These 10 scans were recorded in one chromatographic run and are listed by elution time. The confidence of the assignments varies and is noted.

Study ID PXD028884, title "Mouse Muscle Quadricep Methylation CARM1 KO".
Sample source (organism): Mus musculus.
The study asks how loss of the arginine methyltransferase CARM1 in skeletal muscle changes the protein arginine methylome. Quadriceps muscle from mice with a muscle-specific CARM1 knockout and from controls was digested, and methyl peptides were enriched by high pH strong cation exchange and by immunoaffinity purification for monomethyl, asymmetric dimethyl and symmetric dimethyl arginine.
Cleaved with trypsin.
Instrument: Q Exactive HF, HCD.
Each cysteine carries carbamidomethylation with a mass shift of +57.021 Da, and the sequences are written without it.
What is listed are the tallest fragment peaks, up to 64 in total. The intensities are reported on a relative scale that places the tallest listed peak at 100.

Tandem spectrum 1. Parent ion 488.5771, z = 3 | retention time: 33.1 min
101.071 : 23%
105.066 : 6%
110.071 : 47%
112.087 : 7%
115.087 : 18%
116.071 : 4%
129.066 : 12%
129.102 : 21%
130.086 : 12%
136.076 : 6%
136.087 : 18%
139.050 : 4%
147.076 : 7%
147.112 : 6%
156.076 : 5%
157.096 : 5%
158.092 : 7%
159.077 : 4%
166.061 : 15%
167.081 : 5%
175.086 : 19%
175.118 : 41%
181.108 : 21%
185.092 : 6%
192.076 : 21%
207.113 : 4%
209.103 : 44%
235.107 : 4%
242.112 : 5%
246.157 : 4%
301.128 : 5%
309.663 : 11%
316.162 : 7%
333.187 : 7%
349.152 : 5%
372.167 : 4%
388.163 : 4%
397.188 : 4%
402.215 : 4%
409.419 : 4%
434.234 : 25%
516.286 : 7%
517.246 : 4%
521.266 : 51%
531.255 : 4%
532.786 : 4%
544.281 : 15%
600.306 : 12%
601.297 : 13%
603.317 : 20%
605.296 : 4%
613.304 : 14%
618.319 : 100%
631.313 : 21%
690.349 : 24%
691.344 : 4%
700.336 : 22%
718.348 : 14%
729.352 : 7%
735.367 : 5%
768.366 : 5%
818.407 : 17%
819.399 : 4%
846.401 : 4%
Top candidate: TAR(+14.02)GGSSSQPSTSAR
Match confidence: leaning, 80%
Not ruled out: nothing close
Annotated peaks: [(618.319, "y6"), (521.266, "y5"), (175.118, "y1"), (434.234, "y4"), (690.349, "a8"), (101.071, "imm(Q)"), (700.336, "b8-H2O"), (631.313, "b7"), (603.317, "a7"), (818.407, "a9"), (544.281, "b6"), (613.304, "b7-H2O"), (718.348, "b8"), (601.297, "y6-NH3"), (600.306, "y6-H2O"), (309.663, "y6++"), (516.286, "a6"), (158.092, "y1-NH3"), (112.087, "imm(R-NH3)"), (729.352, "y7-NH3"), (333.187, "y3"), (316.162, "b7++"), (185.092, "int. PS"), (167.081, "int. PS-H2O"), (157.096, "int. PS-CO"), (846.401, "b9"), (159.077, "int. SA"), (246.157, "y2")]

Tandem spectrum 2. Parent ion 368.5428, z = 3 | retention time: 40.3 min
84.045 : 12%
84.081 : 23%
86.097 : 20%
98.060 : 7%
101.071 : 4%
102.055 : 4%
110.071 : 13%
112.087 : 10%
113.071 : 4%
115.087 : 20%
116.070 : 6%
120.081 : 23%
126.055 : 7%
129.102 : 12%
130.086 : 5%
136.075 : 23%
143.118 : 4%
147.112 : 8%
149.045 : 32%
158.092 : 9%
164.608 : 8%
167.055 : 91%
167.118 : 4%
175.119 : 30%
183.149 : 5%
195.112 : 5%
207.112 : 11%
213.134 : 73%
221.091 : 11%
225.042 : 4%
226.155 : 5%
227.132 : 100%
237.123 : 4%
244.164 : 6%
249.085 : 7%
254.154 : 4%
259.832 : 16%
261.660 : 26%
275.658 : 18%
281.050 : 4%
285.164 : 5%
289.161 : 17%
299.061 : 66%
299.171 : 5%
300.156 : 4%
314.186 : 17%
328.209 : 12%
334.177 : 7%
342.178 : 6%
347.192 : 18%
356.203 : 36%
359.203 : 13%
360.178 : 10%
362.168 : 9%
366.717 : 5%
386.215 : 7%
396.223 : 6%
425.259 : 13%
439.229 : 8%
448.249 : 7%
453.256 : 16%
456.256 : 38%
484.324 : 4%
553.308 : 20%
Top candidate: unidentified

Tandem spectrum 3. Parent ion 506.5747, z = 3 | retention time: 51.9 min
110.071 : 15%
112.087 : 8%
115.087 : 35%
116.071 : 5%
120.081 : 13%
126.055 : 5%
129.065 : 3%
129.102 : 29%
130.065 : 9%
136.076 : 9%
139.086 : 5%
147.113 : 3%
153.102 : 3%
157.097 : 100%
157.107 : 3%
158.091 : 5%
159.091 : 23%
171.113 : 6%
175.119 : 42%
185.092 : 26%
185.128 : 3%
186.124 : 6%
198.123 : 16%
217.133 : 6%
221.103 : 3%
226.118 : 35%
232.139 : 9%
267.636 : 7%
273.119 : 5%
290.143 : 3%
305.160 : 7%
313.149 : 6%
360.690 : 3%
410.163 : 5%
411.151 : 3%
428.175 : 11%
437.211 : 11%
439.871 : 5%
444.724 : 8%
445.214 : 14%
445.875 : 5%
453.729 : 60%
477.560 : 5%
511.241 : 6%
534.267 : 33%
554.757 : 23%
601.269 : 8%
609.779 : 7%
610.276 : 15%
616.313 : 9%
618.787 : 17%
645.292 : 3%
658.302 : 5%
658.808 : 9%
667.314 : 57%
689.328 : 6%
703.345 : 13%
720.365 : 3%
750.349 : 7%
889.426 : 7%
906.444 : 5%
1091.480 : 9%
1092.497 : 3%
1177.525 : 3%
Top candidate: SPPQSDWSGSSR(+14.02)GR
Match confidence: fairly confident, 85%
Not ruled out: nothing close
PTMs: methylation on R12
Formula: C62H96N22O23
Calculated mass: 1516.7019 Da
Protein's organism: Mus musculus
Annotated peaks: [(157.097, "a2"), (453.729, "y8++"), (667.314, "y12++"), (175.119, "y1"), (226.118, "int. PQ"), (185.092, "b2"), (554.757, "y10++"), (159.091, "imm(W)"), (618.787, "y11++"), (198.123, "int. PQ-CO"), (610.276, "y11-NH3++"), (445.214, "y8-NH3++"), (703.345, "y7-NH3"), (428.175, "int. PQSD"), (616.313, "y6-NH3"), (232.139, "y2"), (1091.480, "y10-NH3"), (112.087, "imm(R-NH3)"), (444.724, "y8-H2O++"), (889.426, "y8-NH3"), (609.779, "y11-H2O++"), (313.149, "int. PQS"), (511.241, "y9++"), (477.560, "y13+++"), (658.302, "y12-H2O++"), (906.444, "y8"), (158.091, "y1-NH3"), (157.107, "y1-H2O"), (720.365, "y7"), (360.690, "y7++")]

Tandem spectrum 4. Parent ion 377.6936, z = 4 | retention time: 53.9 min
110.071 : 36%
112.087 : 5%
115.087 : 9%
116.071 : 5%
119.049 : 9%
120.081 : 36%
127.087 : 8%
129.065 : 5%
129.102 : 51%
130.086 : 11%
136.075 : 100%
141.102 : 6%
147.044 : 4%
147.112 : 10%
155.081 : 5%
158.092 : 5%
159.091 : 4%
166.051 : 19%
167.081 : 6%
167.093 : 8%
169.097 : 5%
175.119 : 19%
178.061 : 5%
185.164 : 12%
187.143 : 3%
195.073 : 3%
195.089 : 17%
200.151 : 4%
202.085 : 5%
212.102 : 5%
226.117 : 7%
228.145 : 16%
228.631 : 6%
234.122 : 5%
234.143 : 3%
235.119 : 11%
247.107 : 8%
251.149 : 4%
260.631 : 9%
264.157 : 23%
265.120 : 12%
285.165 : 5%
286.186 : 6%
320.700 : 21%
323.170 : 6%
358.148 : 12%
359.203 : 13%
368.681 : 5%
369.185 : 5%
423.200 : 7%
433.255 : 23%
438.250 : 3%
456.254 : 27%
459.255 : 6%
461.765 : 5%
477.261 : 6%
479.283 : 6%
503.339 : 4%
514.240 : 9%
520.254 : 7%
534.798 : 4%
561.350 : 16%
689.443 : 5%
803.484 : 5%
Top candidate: EEYEGPNKKPR(+14.02)F
Match confidence: tentative, 40%
Not ruled out: nothing close
Annotated peaks: [(136.075, "imm(Y)"), (120.081, "imm(F)"), (433.255, "y3"), (561.350, "y4"), (479.283, "y8++"), (689.443, "y5"), (803.484, "y6"), (534.798, "y9-H2O++")]

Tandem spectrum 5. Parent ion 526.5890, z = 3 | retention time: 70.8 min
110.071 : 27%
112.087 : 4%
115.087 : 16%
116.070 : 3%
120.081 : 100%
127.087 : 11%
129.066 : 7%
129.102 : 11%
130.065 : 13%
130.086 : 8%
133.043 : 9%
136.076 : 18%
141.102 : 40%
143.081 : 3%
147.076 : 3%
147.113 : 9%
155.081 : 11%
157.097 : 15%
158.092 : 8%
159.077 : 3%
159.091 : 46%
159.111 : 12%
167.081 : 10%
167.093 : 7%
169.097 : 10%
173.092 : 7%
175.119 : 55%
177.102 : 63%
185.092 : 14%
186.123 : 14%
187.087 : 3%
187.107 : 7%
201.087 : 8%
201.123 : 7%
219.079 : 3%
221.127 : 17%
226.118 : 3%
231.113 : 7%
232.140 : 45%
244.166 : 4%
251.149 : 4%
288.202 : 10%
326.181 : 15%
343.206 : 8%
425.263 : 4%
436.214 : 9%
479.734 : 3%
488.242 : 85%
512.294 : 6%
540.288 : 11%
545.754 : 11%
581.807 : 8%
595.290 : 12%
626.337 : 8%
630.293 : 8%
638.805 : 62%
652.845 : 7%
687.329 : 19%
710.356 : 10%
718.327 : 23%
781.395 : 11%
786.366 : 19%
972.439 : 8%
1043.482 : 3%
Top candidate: GFPSVDSR(+14.02)GSCAPAR
Match confidence: leaning, 70%
Not ruled out: GFPSVD(+14.02)SRGSCAPAR, doubtful, 15%
Protein's organism: Mus musculus
Annotated peaks (first sequence): [(120.081, "imm(F)"), (488.242, "b5"), (177.102, "a2"), (638.805, "y12++"), (175.119, "y1"), (141.102, "int. AP-CO"), (718.327, "y7"), (687.329, "y13++"), (326.181, "y3-NH3"), (157.097, "int. PS-CO"), (185.092, "int. PS"), (595.290, "y11++"), (159.111, "int. SV-CO"), (545.754, "y10++"), (167.081, "int. PS-H2O"), (169.097, "int. AP"), (436.214, "y8-NH3++"), (133.043, "imm(C(cam))"), (158.092, "y1-NH3"), (343.206, "y3"), (630.293, "y12-NH3++"), (187.107, "int. SV"), (112.087, "imm(R-NH3)"), (187.087, "b2-H2O"), (479.734, "y9-NH3++")]

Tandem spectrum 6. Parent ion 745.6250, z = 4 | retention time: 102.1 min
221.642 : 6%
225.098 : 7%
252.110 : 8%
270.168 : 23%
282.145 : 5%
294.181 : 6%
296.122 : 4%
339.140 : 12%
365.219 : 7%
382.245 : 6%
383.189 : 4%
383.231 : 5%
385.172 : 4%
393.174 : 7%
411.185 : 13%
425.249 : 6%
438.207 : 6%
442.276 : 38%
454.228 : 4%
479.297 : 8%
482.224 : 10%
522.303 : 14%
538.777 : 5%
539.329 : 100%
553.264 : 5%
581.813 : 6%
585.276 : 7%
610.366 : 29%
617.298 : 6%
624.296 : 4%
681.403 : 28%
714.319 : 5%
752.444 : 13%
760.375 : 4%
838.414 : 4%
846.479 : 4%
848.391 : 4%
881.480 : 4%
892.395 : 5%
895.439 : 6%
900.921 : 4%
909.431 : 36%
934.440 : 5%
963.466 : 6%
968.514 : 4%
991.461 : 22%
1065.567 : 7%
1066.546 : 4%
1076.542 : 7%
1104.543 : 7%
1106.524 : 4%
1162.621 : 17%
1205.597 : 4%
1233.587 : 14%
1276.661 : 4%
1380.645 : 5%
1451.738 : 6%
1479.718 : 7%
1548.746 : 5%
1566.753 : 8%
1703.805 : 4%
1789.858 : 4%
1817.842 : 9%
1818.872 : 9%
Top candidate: VSAGR(+14.02)GSMSSGLEFVSHNPPSEAAAPPVAR
Match confidence: leaning, 75%
Not ruled out: nothing close
Annotated peaks: [(539.329, "y5"), (442.276, "y4"), (909.431, "b18++"), (610.366, "y6"), (681.403, "y7"), (270.168, "y5++"), (991.461, "b11"), (1162.621, "y12"), (1233.587, "b13"), (522.303, "y5-NH3"), (752.444, "y8"), (411.185, "int. PPSE"), (339.140, "int. SHN"), (482.224, "int. PPSEA"), (1817.842, "b18"), (1566.753, "b16"), (252.110, "int. HN"), (1479.718, "b15"), (1104.543, "b12"), (1076.542, "a12"), (225.098, "int. SH"), (1065.567, "y11"), (365.219, "int. APPV"), (581.813, "y12++"), (617.298, "b13++"), (221.642, "y4++"), (425.249, "y4-NH3"), (963.466, "a11"), (294.181, "int. PPV"), (438.207, "int. VSHN"), (1380.645, "b14"), (553.264, "int. PPSEAA"), (1548.746, "b16-H2O"), (934.440, "b10"), (282.145, "int. PPS"), (1276.661, "y13"), (968.514, "y10"), (900.921, "b18-NH3++"), (1703.805, "b17"), (881.480, "y9"), (760.375, "b8"), (385.172, "int. PSEA"), (1789.858, "a18"), (1205.597, "a13")]

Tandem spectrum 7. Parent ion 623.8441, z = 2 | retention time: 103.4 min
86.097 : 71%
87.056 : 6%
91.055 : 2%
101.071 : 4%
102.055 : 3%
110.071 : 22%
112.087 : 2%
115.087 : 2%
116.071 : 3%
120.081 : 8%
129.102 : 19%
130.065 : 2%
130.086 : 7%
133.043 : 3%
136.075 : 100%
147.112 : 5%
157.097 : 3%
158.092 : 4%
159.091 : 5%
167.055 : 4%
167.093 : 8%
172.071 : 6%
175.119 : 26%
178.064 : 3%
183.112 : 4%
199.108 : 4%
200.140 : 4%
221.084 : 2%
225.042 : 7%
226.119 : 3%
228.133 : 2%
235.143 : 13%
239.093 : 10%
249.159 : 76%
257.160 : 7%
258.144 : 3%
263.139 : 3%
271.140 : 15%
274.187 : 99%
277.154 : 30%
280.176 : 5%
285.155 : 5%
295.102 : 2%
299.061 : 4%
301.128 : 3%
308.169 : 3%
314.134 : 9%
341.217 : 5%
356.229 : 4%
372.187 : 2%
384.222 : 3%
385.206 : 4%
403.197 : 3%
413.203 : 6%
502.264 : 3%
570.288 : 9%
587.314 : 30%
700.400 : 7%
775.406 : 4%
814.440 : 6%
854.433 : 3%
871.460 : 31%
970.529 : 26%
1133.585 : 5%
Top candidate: unknown

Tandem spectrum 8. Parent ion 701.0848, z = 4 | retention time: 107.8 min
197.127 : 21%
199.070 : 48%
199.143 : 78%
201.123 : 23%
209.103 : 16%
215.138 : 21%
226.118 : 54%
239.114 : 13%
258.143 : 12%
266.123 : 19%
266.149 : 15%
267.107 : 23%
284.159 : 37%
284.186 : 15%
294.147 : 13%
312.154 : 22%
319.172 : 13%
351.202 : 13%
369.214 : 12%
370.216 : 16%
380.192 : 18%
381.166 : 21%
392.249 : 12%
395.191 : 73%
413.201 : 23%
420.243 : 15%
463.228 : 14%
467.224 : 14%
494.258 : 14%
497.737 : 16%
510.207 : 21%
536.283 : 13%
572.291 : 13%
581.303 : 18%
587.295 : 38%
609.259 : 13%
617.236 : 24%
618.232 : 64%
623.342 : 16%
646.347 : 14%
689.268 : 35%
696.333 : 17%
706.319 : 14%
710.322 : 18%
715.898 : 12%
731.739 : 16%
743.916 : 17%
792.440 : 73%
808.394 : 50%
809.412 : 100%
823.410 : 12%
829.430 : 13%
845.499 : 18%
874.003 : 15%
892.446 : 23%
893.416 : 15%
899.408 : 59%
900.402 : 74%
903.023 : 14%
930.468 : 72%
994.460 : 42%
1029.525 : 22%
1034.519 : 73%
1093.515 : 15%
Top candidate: ESITVGWHEPVSNGGSAVTGYHLEM(+15.99)K
Match confidence: tentative, 60%
Not ruled out: nothing close
Annotated peaks: [(930.468, "y8-CH4SO"), (199.070, "b2-H2O"), (994.460, "y8"), (587.295, "b6"), (413.201, "b4-H2O"), (892.446, "b8-H2O"), (312.154, "b3-H2O"), (710.322, "b13-NH3++"), (497.737, "y8++"), (893.416, "y7"), (1093.515, "y9"), (294.147, "y2"), (536.283, "y4")]

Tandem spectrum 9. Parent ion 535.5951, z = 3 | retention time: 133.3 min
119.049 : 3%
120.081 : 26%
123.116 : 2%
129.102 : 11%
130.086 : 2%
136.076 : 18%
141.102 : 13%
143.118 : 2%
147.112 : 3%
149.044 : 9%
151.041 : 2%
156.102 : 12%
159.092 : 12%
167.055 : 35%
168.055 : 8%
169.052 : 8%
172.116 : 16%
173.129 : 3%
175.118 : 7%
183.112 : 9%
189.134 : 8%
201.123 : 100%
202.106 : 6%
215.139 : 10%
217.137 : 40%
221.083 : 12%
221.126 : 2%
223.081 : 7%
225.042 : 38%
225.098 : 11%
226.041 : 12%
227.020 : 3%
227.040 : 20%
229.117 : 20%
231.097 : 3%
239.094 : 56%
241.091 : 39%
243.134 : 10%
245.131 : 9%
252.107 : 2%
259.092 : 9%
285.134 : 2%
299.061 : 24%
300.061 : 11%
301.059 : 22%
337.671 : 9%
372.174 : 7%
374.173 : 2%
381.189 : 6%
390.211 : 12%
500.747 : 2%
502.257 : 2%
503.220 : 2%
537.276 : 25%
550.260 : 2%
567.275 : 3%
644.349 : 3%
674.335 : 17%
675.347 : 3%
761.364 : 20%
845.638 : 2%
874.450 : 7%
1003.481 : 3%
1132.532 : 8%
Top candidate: DIMIEELSHFSNR(+14.02)
Match confidence: fairly confident, 85%
Not ruled out: nothing close
PTMs: methylation on R13
Formula: C69H109N19O23S
Calculated mass: 1603.7664 Da
Protein's organism: Mus musculus
Annotated peaks: [(201.123, "a2"), (120.081, "imm(F)"), (537.276, "y4"), (761.364, "y6"), (229.117, "b2"), (674.335, "y5"), (390.211, "y3"), (337.671, "y5++"), (189.134, "y1"), (1132.532, "y9"), (372.174, "int. IEE"), (874.450, "y7"), (381.189, "y6++"), (1003.481, "y8"), (374.173, "int. MIE"), (502.257, "y8++")]

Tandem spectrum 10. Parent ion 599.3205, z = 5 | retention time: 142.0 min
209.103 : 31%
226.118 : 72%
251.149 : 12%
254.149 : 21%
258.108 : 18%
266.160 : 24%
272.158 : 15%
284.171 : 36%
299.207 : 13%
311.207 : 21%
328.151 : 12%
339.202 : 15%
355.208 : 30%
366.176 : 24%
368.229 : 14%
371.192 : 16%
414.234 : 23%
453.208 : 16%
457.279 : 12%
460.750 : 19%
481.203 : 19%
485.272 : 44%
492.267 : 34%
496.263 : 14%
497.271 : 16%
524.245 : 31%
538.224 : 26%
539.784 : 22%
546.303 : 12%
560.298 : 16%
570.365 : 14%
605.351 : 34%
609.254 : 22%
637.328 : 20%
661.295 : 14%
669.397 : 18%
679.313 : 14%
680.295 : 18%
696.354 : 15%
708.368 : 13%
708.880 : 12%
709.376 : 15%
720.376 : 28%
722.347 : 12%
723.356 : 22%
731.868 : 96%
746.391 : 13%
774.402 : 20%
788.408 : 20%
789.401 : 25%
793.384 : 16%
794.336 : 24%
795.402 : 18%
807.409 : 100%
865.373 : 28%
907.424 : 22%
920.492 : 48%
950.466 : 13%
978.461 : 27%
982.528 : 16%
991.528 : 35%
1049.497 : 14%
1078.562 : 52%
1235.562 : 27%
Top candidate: no confident match